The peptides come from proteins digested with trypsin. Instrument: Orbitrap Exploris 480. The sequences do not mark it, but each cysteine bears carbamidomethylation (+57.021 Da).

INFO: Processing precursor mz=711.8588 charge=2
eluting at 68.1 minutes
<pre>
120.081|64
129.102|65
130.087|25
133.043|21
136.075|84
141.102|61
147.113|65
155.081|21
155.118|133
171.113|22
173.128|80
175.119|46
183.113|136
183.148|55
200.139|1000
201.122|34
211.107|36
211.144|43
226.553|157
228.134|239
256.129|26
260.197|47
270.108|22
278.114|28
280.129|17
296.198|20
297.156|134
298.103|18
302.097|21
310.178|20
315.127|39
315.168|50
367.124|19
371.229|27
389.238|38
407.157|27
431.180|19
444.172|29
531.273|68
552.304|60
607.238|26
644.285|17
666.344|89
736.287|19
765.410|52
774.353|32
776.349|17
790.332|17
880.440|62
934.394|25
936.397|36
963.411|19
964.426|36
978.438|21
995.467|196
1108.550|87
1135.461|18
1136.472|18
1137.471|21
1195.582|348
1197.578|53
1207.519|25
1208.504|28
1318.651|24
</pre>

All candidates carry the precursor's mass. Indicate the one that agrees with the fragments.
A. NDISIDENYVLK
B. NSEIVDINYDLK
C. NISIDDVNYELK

NISIDDVNYELK, option C.

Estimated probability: 99%
Marked peaks: 129.102 (y1-H2O) | 130.087 (y1-NH3) | 136.075 (immonium Y) | 147.113 (y1) | 173.128 (IS-CO internal) | 183.113 (IS-H2O internal) | 200.139 (a2) | 201.122 (IS internal) | 211.107 (b2-NH3) | 228.134 (b2) | 260.197 (y2) | 278.114 (NY internal) | 297.156 (b3-H2O) | 315.168 (b3) | 371.229 (y3-H2O) | 389.238 (y3) | 407.157 (NYE internal) | 431.180 (SIDD internal) | 444.172 (DDVN internal) | 552.304 (y4) | 666.344 (y5) | 765.410 (y6) | 880.440 (y7) | 978.438 (y8-NH3) | 995.467 (y8) | 1108.550 (y9) | 1195.582 (y10)